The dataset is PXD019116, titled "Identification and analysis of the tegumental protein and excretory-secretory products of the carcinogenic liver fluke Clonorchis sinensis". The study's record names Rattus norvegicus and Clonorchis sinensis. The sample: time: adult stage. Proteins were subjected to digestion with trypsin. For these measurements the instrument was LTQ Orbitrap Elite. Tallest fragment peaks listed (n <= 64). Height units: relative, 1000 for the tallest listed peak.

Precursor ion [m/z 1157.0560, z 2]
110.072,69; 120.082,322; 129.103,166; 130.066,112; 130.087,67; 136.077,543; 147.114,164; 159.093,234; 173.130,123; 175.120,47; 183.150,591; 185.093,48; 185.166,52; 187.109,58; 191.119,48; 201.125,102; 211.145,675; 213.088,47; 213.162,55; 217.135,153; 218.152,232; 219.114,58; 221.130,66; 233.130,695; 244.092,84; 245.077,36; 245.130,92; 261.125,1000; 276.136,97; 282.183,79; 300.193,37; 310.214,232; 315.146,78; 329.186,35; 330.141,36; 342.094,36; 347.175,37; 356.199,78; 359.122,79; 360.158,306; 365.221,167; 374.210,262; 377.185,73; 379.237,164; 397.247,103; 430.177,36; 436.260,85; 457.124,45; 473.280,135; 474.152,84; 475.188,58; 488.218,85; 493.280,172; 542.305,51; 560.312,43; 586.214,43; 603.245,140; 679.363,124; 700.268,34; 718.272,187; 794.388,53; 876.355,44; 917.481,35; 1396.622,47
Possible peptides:
* YPIVSIEDPFDQDDWGAFAK 0.99
Modifications: none | Elemental formula: C108H149N23O34 | Error: +14.6 ppm | Intensity explained: 89% | Backbone bonds with an ion: 12 of 19 | Protein's organism: Clonorchis sinensis | Residues whose order the peaks leave open: Y1-P2, I6-D8, P9-D13
Ion assignments: immonium F at 120.082; y1-H2O at 129.103; y1-NH3 at 130.087; immonium Y at 136.077; y1 at 147.114; immonium W at 159.093; PI-CO internal at 183.150; DP-CO internal at 185.093; IV-CO internal at 185.166; VS internal at 187.109; AF-CO internal at 191.119; y2-NH3 at 201.125; PI internal at 211.145; DP internal at 213.088; IV internal at 213.162; PF-CO internal at 217.135; y2 at 218.152; AF internal at 219.114; a2 at 233.130; ED internal at 245.077; PF internal at 245.130; b2 at 261.125; GAF internal at 276.136; IVS-H2O internal at 282.183; IVS internal at 300.193; PIV internal at 310.214; WGA internal at 315.146; GAFA internal at 347.175; b3-H2O at 356.199; DQD internal at 359.122; DPF internal at 360.158; y3 at 365.221; b3 at 374.210; PIVS internal at 397.247; DWGA internal at 430.177; y4 at 436.260; b4 at 473.280; DQDD internal at 474.152; DPFD internal at 475.188; PFDQ internal at 488.218; y5 at 493.280; b5-H2O at 542.305; b5 at 560.312; PFDQD internal at 603.245; y6 at 679.363; PFDQDD internal at 718.272; y7 at 794.388; y12 at 1396.622